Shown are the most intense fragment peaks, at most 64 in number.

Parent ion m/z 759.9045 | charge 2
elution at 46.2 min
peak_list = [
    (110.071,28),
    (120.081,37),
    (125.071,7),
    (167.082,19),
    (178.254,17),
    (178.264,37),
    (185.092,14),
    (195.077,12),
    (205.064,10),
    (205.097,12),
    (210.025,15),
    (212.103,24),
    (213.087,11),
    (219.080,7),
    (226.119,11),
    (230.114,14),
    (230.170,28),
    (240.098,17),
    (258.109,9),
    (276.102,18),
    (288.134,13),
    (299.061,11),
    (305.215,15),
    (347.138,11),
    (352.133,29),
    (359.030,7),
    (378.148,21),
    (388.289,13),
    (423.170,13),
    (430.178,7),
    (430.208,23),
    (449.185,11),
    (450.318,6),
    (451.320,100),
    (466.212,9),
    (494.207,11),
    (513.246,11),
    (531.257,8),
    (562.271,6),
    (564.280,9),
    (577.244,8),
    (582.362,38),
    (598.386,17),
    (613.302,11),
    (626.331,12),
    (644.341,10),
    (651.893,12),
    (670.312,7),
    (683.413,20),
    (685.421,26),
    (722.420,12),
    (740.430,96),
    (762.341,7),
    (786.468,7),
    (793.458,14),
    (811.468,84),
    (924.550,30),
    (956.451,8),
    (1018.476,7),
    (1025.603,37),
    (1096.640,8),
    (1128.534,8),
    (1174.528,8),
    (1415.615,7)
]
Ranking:
  FGM(ox)AATLAGTMK(tmtpro): very strong
Theoretical neutral mass: 1517.7907 Da | Precursor error: +2.5 ppm | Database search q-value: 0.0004 | Source protein: Very long-chain specific acyl-CoA dehydrogenase, mitochondrial (Acadvl, P50544) | Position in protein: 343-354 | Organism: Mus musculus
Marked peaks:
120.081	imm(F)
205.064	int GM(ox)
205.097	b2
212.103	int AGT-H2O
219.080	int M(ox)A
230.114	int AGT
276.102	int GM(ox)A
288.134	b3-CH4SO
305.215	whole tag
347.138	int GM(ox)AA
352.133	b3
423.170	b4
430.208	b5-CH4SO
451.320	y1
466.212	a5
494.207	b5
531.257	b6-CH4SO
577.244	b6-H2O
582.362	y2
644.341	b7-CH4SO
683.413	y3
722.420	y4-H2O
740.430	y4
793.458	y5-H2O
811.468	y5
924.550	y6
1025.603	y7
1096.640	y8

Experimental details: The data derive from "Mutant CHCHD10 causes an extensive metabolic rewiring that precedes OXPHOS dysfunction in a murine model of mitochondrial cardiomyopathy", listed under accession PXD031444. The sample analysed here came from Mus musculus. The sample: material: heart. The proteins had been digested by trypsin. The measurements used Orbitrap Fusion Lumos as the mass spectrometer and HCD for fragmentation.